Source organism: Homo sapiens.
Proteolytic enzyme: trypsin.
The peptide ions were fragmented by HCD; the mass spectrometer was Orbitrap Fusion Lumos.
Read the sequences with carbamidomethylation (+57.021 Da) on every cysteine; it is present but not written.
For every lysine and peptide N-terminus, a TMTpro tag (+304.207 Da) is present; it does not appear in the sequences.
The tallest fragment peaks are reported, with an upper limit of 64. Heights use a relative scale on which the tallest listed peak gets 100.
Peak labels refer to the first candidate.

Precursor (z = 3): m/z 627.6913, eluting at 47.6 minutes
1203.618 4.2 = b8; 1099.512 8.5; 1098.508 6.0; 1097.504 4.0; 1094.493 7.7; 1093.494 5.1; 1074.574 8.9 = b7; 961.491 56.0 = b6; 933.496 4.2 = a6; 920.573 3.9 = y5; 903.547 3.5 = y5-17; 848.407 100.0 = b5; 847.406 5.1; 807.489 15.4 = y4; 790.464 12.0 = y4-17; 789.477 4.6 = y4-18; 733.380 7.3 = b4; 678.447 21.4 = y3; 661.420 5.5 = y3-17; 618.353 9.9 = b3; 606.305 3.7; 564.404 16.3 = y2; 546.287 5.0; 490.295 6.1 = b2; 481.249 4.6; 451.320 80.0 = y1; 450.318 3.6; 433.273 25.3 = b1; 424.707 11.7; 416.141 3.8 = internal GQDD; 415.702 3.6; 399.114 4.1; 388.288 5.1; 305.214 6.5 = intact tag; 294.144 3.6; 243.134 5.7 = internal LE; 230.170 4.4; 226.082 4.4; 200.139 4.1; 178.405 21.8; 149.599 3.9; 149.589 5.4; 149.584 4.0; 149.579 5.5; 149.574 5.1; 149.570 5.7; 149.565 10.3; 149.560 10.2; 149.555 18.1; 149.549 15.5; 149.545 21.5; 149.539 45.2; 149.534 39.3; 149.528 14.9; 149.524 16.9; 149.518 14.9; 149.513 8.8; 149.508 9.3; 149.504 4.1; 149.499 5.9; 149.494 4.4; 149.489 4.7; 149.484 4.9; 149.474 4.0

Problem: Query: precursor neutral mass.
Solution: 1880.052 Da, where the mass equals 3 times (m/z − 1.00728).

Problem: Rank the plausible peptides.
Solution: QGQDDLLENIK (prob. 99%)